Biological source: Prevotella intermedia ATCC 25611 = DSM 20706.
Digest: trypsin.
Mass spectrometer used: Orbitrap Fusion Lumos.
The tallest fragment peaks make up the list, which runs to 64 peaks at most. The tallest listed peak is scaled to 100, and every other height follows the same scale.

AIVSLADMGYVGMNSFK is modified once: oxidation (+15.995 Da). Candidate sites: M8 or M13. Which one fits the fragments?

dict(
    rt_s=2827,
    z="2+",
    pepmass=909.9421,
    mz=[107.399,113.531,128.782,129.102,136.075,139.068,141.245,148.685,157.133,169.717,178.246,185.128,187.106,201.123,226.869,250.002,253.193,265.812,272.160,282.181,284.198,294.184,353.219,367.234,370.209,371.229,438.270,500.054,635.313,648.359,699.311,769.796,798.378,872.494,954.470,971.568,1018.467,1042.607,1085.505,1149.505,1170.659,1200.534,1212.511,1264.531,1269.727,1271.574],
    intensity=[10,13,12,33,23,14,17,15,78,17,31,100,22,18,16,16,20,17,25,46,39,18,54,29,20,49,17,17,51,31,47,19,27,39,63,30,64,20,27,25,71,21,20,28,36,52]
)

y6 at 699.311, y7 at 798.378 and y9 at 1018.467 can be matched with the modification on M13, but not with it on M8. The modification resides on M13; written in full, AIVSLADMGYVGM(ox)NSFK.

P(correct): 99%
Fragment ions: {"b2": 185.128, "a2": 157.133, "y9": 1018.467, "y9-CH4SO": 954.470, "b4-H2O": 353.219, "y12-CH4SO": 1271.574, "y6-CH4SO": 635.313, "b4": 371.229, "y6": 699.311, "b3": 284.198, "y1-H2O": 129.102, "y11": 1264.531, "y7": 798.378, "y10-CH4SO": 1085.505, "internal SLA": 272.160, "y10": 1149.505, "imm. Y": 136.075, "y11-CH4SO": 1200.534, "y2": 294.184}